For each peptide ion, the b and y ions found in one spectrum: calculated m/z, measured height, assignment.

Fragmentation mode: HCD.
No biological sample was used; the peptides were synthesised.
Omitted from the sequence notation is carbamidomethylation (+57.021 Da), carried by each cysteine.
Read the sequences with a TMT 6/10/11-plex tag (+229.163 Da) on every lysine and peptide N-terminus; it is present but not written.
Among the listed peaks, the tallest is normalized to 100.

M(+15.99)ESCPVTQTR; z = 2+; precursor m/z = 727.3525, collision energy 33
175.12 100 y1
276.17 18 y2
377.21 37 b1
404.23 16 y3
505.27 19 y4
506.25 33 b2
593.28 12 b3
604.34 2 y5
701.39 55 y6
753.31 39 b4
861.42 19 y7
948.46 35 y8
949.43 33 b6
1050.48 7 b7
1077.50 28 y9
1178.54 3 b8
1279.59 3 b9

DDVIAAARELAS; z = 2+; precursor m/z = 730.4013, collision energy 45
106.05 2 y1
177.09 4 y2
345.20 26 b1
460.22 100 b2
521.30 8 b8(2+)
559.29 62 b3
575.31 4 y5
585.82 5 b9(2+)
642.36 2 b10(2+)
646.35 5 y6
672.38 50 b4
717.39 4 y7
743.41 47 b5
788.43 8 y8
814.45 26 b6
885.49 9 b7
901.51 6 y9
1000.58 16 y10
1115.61 9 y11
1170.63 2 b9

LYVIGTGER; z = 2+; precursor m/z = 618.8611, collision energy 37
175.12 100 y1
260.13 1 y5(2+)
304.16 3 y2
343.25 74 b1
361.18 6 y3
462.23 6 y4
506.32 71 b2
519.25 21 y5
605.39 93 b3
632.34 32 y6
718.47 41 b4
731.40 29 y7
775.49 28 b5
876.54 13 b6
894.47 81 y8
933.56 16 b7
1062.60 24 b8

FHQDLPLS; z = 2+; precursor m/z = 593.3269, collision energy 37
110.07 2 immonium H
219.13 4 y2
316.19 14 y3
377.24 7 b1
379.20 100 b4(2+)
429.27 2 y4
435.74 16 b5(2+)
484.26 14 b6(2+)
514.30 16 b2
642.36 3 b3
757.38 44 b4
870.47 13 b5

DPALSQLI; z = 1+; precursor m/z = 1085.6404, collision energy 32
245.19 1 y2
345.20 100 b1
442.25 11 b2
513.29 57 b3
626.37 65 b4
713.40 42 b5
741.45 17 y7
841.46 59 b6
954.55 35 b7

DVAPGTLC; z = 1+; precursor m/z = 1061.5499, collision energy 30
179.05 4 y1
292.13 3 y2
345.20 24 b1
444.27 43 b2
515.30 100 b3
547.25 38 y5
612.36 4 b4
618.29 8 y6
669.38 6 b5
770.42 15 b6
883.51 13 b7

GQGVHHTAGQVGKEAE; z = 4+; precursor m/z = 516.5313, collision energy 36
148.06 49 y1
219.10 19 y2
354.70 6 b5(2+)
401.55 11 b10(3+)
423.23 21 b6(2+)
473.76 24 b7(2+)
495.28 9 y7(2+)
509.28 20 b8(2+)
537.79 50 b9(2+)
571.34 16 b4
572.66 26 b13(3+)
601.82 100 b10(2+)
615.68 26 b14(3+)
651.35 51 b11(2+)
705.40 13 y4
708.40 23 b5
762.42 40 y5

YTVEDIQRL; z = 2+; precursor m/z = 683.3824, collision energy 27
288.20 4 y2
393.23 22 b1
416.26 8 y3
494.28 7 b2
529.35 100 y4
593.35 8 b3
617.84 35 b8(2+)
644.37 15 y5
722.39 20 b4
773.42 5 y6
837.42 86 b5
872.48 5 y7
950.50 13 b6
973.53 11 y8
1078.56 6 b7

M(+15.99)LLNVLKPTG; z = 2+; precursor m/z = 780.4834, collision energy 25
274.14 6 y3
377.21 10 b1
490.29 6 b2
603.37 9 b3
631.40 11 y4
643.92 100 b7(2+)
692.44 1 b8(2+)
717.42 4 b4
742.97 12 b9(2+)
744.48 11 y5
816.49 6 b5
843.55 3 y6
929.57 4 b6
957.59 7 y7
1070.68 4 y8
1183.76 4 y9
1286.83 1 b7

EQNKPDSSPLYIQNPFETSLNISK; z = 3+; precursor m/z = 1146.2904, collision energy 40
359.21 25 b1
376.28 49 y1
463.31 91 y2
479.79 23 b4(2+)
487.27 18 b2
528.32 2 b5(2+)
576.39 36 y3
585.83 100 b6(2+)
601.31 16 b3
629.35 21 b7(2+)
672.86 49 b8(2+)
690.43 48 y4
721.39 19 b9(2+)
777.93 60 b10(2+)
803.52 20 y5
859.46 26 b11(2+)
860.48 24 y13(2+)
890.55 23 y6
916.00 5 b12(2+)
958.57 34 b4
980.03 3 b13(2+)
991.60 22 y7
1085.58 2 b15(2+)
1120.64 12 y8
1170.65 23 b6
1257.68 7 b7
1267.71 5 y9
1344.72 11 b8
1364.76 15 y10
1441.77 2 b9
1478.81 2 y11
1554.85 6 b10
1717.92 3 b11
1719.95 4 y13

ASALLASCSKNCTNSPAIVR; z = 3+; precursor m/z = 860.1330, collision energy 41
175.12 86 y1
274.19 9 y2
301.21 45 b1
388.24 51 b2
459.28 82 b3
555.36 31 y5
572.36 100 b4
642.39 16 y6
685.44 54 b5
724.42 6 b10(2+)
756.48 29 b6
781.44 11 b11(2+)
843.51 12 b7
857.48 12 y8
861.46 10 b12(2+)
868.44 4 y13(2+)
911.96 8 y14(2+)
947.48 9 y15(2+)
969.00 15 b14(2+)
1004.02 8 y16(2+)
1012.52 9 b15(2+)
1017.51 13 y9
1061.05 4 b16(2+)
1096.56 5 b17(2+)
1131.56 16 y10
1139.60 5 y19(2+)
1202.64 6 b19(2+)

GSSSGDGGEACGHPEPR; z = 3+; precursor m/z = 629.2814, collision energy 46
175.12 75 y1
272.17 100 y2
287.19 11 b1
374.22 19 b2
461.26 16 b3
498.27 42 y4
548.29 15 b4
605.31 24 b5
692.35 7 y6
720.34 29 b6
777.36 13 b7
834.38 21 b8
852.38 6 y7
923.42 3 y8
963.42 10 b9
1034.46 3 b10

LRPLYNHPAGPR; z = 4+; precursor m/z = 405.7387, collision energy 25
175.12 3 y1
249.15 100 y5(2+)
250.18 3 b2(2+)
272.17 1 y2
329.19 22 y3
374.53 1 y10(3+)
375.22 7 b7(3+)
400.23 39 y4
431.25 2 b9(3+)
436.78 2 b5(2+)
450.26 2 b10(3+)
456.23 2 y8(2+)
493.80 56 b6(2+)
497.28 31 y5
561.30 2 y10(2+)
562.33 58 b7(2+)
986.60 15 b6